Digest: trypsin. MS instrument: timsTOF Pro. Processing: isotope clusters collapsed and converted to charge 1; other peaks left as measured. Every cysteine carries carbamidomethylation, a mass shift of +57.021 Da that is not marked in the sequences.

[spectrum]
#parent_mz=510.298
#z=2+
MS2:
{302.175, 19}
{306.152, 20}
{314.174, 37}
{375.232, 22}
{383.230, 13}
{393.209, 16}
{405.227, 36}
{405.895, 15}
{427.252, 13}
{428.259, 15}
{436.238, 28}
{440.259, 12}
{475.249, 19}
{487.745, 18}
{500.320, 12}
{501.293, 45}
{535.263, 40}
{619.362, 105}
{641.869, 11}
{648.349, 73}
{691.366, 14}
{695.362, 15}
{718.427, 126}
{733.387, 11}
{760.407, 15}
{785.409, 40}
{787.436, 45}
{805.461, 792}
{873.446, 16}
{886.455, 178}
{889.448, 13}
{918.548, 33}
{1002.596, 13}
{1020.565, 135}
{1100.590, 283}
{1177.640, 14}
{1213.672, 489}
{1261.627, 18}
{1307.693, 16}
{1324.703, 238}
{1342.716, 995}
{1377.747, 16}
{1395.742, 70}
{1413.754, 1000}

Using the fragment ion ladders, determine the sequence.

The precursor, m/z 510.298 with charge state 2+, has neutral mass 1018.581 Da.

From a start of water plus a proton (19.018), the y ions read from the C-terminal end:
y ion 405.227: +386.209 = a gap (residues unknown)
y ion 619.362: +214.135 = a gap consistent with L/I + T
y ion 718.427: +99.065 = V
y ion 805.461: +87.034 = S
y ion 918.548: +113.087 = L/I
Between the last y ion and the whole peptide (MH+): 101.04 = T

Reading, N- to C-terminus: TLSV{214.135}{386.209} (unresolved stretches are given as masses). Any L could be I.

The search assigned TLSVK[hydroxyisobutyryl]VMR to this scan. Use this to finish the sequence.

K[hydroxyisobutyryl] weighs 214.132, for the gap of 214.135.
VMR weighs 386.210, for the gap of 386.209.
The peptide's calculated mass is 1018.585 Da.

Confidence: 0.90
Ion assignments: 302.175 [b3], 383.230 [b4-H2O], 405.227 [y3], 501.293 [parent-H2O 2+], 619.362 [y4], 718.427 [y5], 805.461 [y6], 918.548 [y7]